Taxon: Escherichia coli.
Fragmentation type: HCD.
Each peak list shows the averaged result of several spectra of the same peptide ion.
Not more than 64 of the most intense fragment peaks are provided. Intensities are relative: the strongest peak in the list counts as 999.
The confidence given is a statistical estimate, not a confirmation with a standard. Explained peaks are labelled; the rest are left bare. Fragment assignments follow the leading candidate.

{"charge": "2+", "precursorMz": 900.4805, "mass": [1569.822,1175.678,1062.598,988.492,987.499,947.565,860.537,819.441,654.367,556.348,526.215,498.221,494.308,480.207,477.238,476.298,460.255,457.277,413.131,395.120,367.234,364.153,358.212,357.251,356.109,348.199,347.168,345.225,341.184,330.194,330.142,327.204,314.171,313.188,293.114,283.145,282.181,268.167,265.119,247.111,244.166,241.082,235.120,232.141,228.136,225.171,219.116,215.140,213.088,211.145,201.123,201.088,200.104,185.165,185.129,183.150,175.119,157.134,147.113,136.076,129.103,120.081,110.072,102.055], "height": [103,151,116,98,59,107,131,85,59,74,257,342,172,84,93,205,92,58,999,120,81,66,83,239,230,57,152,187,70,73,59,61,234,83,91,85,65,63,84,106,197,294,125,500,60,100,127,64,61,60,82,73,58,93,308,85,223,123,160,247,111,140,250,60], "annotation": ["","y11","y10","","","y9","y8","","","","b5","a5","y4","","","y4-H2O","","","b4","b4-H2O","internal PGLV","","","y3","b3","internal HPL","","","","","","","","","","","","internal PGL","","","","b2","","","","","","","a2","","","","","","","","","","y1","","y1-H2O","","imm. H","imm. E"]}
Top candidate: Q[-17.0265]EDGLVLDSPGLVHPLK
Confidence: 99%
Alternatives: n/a
PTMs: cyclisation to pyroglutamate on Q1
Molecular formula: C81H130N20O26
Share of listed intensity explained: 46%
Source protein: Putrescine transport ATP-binding protein PotG (potG, P31134)
Species: Escherichia coli